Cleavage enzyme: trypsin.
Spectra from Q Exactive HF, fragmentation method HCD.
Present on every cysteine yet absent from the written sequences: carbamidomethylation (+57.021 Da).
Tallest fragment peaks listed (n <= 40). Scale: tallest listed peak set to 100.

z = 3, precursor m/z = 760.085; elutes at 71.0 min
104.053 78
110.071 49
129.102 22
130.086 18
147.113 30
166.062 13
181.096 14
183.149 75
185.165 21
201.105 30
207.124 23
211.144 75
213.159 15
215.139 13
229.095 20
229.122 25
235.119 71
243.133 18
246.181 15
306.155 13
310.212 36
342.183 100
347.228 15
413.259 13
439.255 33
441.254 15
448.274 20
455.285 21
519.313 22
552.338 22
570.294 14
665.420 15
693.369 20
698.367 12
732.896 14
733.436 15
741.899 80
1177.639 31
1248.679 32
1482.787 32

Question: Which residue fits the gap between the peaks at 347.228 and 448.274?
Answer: The distance between the peaks is 101.046, which fits the residue mass of threonine (T), 101.048.

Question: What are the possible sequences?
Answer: MPLVEIIPHAGTSAQTIATTVK (99%)

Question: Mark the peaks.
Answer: 147.113 y1 | 246.181 y2 | 347.228 y3 | 448.274 y4 | 519.313 y5 | 733.436 y7 | 1177.639 y12 | 1248.679 y13 | 693.369 y14 2+ | 1482.787 y15 | 741.899 y15 2+ | 342.183 b3 | 441.254 b4 | 570.294 b5 | 129.102 y1-H2O | 130.086 y1-NH3 | 732.896 y15-H2O 2+ | 201.105 a2 | 413.259 a4 | 183.149 int(PL-CO) | 185.165 int(LV-CO) | 207.124 int(PH-CO) | 211.144 int(PL) | 213.159 int(LV) | 215.139 int(TI) | 235.119 int(PH) | 243.133 int(EI) | 306.155 int(PHA) | 310.212 int(PLV) | 439.255 int(PLVE) | 455.285 int(LVEI) | 552.338 int(PLVEI) | 665.420 int(PLVEII) | 104.053 immonium M | 110.071 immonium H

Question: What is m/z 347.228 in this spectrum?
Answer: The peak at m/z 347.228 is assigned to y3, which represents the last 3 residues (TVK), charge 1+.